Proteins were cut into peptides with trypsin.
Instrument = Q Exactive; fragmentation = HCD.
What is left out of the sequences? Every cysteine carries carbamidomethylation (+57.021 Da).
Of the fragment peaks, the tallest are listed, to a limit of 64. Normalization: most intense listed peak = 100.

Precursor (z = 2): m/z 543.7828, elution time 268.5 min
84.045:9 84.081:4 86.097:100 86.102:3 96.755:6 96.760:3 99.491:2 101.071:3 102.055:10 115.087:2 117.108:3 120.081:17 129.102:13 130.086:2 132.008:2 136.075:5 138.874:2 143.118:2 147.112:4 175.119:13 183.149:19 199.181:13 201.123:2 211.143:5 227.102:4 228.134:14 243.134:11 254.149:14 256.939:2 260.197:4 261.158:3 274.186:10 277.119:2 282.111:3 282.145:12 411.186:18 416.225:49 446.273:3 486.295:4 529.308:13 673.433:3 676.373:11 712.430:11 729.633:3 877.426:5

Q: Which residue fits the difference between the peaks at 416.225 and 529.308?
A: The observed gap, 113.083, agrees with the residue mass of leucine or isoleucine (L/I), 113.084.

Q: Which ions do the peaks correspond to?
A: 175.119 = y1+; 416.225 = y4+; 529.308 = y5+; 676.373 = y6+; 282.145 = b3+; 411.186 = b4+; 84.045 = a1+; 254.149 = a3+; 183.149 = internal-LP-CO; 211.143 = internal-LP; 243.134 = internal-IE; 261.158 = internal-FL; 277.119 = internal-EF; 86.097 = Imm-L/I; 101.071 = Imm-Q; 102.055 = Imm-E; 120.081 = Imm-F

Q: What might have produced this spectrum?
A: [Gln->pyro-Glu]-QGIEFLPGSR (0.99)

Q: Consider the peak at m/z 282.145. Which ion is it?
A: The peak at m/z 282.145 is the ion b3+, which here means the first 3 residues (QGI), charge 1+.

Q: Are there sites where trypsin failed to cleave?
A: Zero missed sites.

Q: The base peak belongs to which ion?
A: The peak at m/z 86.097 is Imm-L/I: the immonium ion of leucine or isoleucine.

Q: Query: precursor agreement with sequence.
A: Expected m/z 543.7826; deviation +0.4 ppm.